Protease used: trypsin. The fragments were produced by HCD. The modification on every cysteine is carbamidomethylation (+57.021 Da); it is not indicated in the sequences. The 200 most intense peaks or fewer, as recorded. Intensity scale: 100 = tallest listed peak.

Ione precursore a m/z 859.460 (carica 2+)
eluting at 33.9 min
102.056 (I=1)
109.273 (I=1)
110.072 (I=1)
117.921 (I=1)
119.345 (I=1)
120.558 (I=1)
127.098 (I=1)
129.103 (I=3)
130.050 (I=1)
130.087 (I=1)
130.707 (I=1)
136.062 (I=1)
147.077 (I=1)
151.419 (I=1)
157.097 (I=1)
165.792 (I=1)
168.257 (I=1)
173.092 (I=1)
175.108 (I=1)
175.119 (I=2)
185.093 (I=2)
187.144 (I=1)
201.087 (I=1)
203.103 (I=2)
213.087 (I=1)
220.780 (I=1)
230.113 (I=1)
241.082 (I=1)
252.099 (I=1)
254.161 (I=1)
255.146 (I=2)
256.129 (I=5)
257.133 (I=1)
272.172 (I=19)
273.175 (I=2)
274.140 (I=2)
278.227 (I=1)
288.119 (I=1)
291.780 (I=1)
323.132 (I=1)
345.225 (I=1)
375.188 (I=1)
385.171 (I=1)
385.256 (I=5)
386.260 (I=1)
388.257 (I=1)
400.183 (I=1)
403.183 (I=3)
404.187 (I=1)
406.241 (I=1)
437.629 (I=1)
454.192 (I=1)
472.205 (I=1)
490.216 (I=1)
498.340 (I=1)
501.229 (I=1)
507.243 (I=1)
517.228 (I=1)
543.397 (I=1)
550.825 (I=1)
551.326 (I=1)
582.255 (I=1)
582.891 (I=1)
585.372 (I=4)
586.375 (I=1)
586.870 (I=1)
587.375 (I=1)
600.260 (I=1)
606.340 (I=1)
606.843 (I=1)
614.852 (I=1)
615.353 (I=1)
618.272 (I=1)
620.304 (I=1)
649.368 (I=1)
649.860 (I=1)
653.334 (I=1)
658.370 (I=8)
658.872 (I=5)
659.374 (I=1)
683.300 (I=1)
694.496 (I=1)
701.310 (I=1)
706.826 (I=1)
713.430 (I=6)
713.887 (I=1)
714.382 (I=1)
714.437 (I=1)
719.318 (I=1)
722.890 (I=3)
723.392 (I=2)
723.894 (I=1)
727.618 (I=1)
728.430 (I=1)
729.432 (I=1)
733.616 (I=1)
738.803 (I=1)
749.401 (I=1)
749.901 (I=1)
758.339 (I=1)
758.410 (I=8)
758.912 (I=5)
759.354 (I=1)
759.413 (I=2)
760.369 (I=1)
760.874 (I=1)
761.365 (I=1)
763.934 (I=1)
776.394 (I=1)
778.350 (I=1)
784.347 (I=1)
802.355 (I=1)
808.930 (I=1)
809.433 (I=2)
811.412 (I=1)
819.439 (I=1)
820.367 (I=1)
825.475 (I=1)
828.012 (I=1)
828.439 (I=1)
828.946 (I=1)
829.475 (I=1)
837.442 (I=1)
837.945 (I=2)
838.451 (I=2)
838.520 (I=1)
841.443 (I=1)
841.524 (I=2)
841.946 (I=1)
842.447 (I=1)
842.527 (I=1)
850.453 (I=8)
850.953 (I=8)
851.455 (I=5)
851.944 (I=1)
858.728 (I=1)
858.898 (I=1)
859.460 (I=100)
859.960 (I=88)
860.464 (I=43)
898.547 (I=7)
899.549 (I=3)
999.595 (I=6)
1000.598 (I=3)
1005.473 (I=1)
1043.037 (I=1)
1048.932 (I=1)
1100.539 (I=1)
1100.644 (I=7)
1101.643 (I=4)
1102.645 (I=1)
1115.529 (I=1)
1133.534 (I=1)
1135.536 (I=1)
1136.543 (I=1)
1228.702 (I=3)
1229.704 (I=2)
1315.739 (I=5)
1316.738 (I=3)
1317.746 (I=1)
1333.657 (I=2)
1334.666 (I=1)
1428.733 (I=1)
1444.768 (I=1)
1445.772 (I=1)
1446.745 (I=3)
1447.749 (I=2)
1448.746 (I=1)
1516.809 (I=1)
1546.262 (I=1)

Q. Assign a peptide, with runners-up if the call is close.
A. TTAESQTTGKQSLIPR
Posterior probability: 99%

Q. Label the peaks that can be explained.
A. 102.056 (imm. E), 173.092 (internal TA), 175.108 (a2), 175.119 (y1), 185.093 (b2-H2O), 201.087 (internal AE), 203.103 (b2), 230.113 (internal QT), 254.161 (y2-H2O), 255.146 (y2-NH3), 256.129 (b3-H2O), 257.133 (b3-H2O M+1), 272.172 (y2), 273.175 (y2 M+1), 274.140 (b3), 288.119 (internal AES), 375.188 (a4), 385.171 (b4-H2O), 385.256 (y3), 386.260 (y3 M+1), 403.183 (b4), 404.187 (b4 M+1), 472.205 (b5-H2O), 490.216 (b5), 498.340 (y4), 550.825 (y10(2+)), 551.326 (y10(2+) M+1), 585.372 (y5), 586.375 (y5 M+1), 587.375 (y5 M+2), 600.260 (b6-H2O), 606.340 (y11-NH3(2+)), 606.843 (y11-NH3(2+) M+1), 614.852 (y11(2+)), 618.272 (b6), 649.368 (y12-H2O(2+)), 649.860 (y12-NH3(2+)), 658.370 (y12(2+)), 658.872 (y12(2+) M+1), 659.374 (y12(2+) M+2), 701.310 (b7-H2O), 713.430 (y6), 713.887 (y13-H2O(2+)), 714.437 (y6 M+1), 719.318 (b7), 722.890 (y13(2+)), 723.392 (y13(2+) M+1), 723.894 (y13(2+) M+2), 749.401 (y14-H2O(2+)), 749.901 (y14-NH3(2+)), 758.410 (y14(2+)), 758.912 (y14(2+) M+1), 759.413 (y14(2+) M+2), 802.355 (b8-H2O), 808.930 (y15(2+)), 809.433 (y15(2+) M+1), 820.367 (b8), 841.524 (y7), 842.527 (y7 M+1), 850.453 (parent-H2O(2+)), 850.953 (parent-H2O(2+) M+1), 851.455 (parent-H2O(2+) M+2), 859.460 (parent(2+)), 859.960 (parent(2+) M+1), 860.464 (parent(2+) M+2), 898.547 (y8), 899.549 (y8 M+1), 999.595 (y9), 1000.598 (y9 M+1), 1100.644 (y10), 1101.643 (y10 M+1), 1102.645 (y10 M+2), 1115.529 (b11-H2O), 1133.534 (b11), 1228.702 (y11), 1229.704 (y11 M+1), 1315.739 (y12), 1316.738 (y12 M+1), 1317.746 (y12 M+2), 1333.657 (b13), 1334.666 (b13 M+1), 1428.733 (b14-H2O), 1444.768 (y13), 1445.772 (y13 M+1), 1446.745 (b14), 1447.749 (b14 M+1), 1448.746 (b14 M+2)